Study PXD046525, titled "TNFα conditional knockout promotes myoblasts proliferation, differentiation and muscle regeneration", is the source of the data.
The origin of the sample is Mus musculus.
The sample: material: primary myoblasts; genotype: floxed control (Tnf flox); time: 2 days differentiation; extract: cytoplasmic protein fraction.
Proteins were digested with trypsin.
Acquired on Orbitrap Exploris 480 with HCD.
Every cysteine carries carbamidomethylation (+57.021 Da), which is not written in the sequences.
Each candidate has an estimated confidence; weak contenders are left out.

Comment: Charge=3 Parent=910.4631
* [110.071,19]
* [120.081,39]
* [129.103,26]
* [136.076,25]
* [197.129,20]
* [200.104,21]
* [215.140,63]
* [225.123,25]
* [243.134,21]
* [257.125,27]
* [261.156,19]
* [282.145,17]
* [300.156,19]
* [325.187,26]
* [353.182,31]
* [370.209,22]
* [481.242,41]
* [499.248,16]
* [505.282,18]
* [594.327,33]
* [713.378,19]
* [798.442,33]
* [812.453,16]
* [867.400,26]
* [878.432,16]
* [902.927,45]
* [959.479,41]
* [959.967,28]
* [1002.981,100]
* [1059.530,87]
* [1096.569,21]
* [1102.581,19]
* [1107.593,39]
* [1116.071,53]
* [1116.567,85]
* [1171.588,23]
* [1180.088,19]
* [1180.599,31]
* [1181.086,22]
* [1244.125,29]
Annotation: y2+ (261.156); y4+ (505.282); y6+ (713.378); y9+ (1096.569); y14++ (867.400); y15++ (902.927); y17++ (1002.981); y18++ (1059.530); y19++ (1116.071); y20++ (1180.088); y22++ (1244.125); b2+ (243.134); b3+ (300.156); b5+ (499.248); b8+ (812.453); b17++ (959.479); y1-H2O+ (129.103); y20-NH3++ (1171.588); b2-H2O+ (225.123); b3-H2O+ (282.145); b4-H2O+ (353.182); b5-H2O+ (481.242); b6-H2O+ (594.327); a2+ (215.140); int AQ (200.104); int GAQ (257.125); int LGAQ (370.209); imm H (110.071); imm F (120.081); imm Y (136.076); y19++ 13C (1116.567); y20++ 13C (1180.599)
Leading candidate: ELGAQLLSLASYEEEHFVAHMLNK 99%
Modifications: none; Chemical formula: C122H189N31O38S; Theoretical neutral mass: 2728.3531 Da; Error: +5.3 ppm; Share of listed intensity explained: 84%; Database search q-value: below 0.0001; Source protein: C-type mannose receptor 2 (Mrc2, Q64449); Protein positions: 705-728; Neutral mass: 2728.367 Da; Residues the ladder does not order: E1-L2, S11-E15, H16-F17, A19-H20, M21-L22, N23-K24